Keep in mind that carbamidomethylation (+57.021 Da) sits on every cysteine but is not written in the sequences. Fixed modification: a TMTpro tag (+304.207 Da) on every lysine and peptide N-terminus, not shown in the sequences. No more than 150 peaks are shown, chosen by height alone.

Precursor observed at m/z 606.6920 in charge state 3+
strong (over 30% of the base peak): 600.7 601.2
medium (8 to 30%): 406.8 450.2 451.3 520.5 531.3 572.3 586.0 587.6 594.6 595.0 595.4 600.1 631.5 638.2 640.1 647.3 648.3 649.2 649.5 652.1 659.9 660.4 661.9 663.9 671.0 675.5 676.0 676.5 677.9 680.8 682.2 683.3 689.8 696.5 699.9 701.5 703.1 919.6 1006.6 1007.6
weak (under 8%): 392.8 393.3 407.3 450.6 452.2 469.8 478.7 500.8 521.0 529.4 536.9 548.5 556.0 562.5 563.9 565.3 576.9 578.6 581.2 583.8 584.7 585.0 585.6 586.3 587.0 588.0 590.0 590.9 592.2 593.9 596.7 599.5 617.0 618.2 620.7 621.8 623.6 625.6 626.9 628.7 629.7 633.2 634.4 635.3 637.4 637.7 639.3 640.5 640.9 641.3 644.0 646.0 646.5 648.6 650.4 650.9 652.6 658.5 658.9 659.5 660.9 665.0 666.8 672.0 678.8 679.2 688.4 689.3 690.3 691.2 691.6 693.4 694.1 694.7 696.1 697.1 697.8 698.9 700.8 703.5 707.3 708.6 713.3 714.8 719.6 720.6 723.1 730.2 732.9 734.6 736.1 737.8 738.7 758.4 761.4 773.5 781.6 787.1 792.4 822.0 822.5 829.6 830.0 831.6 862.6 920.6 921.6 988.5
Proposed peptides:
1. VTGLHSGTLQVFVR - 99%
Calculated mass: 1817.0484 Da; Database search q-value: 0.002; Precursor neutral mass: 1817.054 Da; Residues whose order the peaks leave open: V1-G3, T8-L9, V11-R14
What each peak is: b5^2 at 406.8; y4 at 520.5; b3 at 562.5; y10^2 at 572.3; b9^2 at 586.0; parent-H2O^3 at 601.2; b4 at 675.5; y7 at 862.6; y8 at 919.6; y8 iso1 at 920.6; y9 at 1006.6; y9 iso1 at 1007.6

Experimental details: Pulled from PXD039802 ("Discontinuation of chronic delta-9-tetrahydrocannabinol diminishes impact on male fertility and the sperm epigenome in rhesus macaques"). Organism: Macaca mulatta. Conditions of this sample: run type: fraction series; material: seminal fluid; mixed conditions: pre-THC, moderate THC, heavy THC and post-discontinuation samples plus pooled reference. Proteins were cut into peptides with trypsin. Spectra from Orbitrap Fusion. Fragment tolerance: 0.5 m/z.